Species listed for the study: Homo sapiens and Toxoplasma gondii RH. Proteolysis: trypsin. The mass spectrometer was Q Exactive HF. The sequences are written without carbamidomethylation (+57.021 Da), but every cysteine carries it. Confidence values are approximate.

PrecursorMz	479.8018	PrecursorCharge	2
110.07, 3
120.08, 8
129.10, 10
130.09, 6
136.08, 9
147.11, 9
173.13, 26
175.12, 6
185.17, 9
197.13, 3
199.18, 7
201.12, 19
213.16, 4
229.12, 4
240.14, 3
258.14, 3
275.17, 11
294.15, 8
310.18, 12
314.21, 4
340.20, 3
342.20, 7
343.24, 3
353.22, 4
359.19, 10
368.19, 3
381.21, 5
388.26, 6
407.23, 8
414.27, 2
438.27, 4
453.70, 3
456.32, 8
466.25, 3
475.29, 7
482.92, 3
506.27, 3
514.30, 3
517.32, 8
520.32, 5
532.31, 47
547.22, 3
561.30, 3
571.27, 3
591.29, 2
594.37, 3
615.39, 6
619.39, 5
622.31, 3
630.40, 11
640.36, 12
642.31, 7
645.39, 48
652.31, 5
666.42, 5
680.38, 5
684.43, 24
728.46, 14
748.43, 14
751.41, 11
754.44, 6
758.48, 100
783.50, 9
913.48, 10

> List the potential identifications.
TVLLGSIGAK - high

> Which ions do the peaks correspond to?
147.11 y1
275.17 y3
388.26 y4
475.29 y5
532.31 y6
645.39 y7
758.48 y8
201.12 b2
314.21 b3
684.43 b7
129.10 y1-H2O
130.09 y1-NH3
258.14 y3-NH3
514.30 y6-H2O
666.42 b7-H2O
173.13 a2
185.17 VL-CO internal
213.16 VL internal

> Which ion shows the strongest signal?
m/z 758.48 is due to y8, that is, the last 8 residues (LLGSIGAK), charge 1+.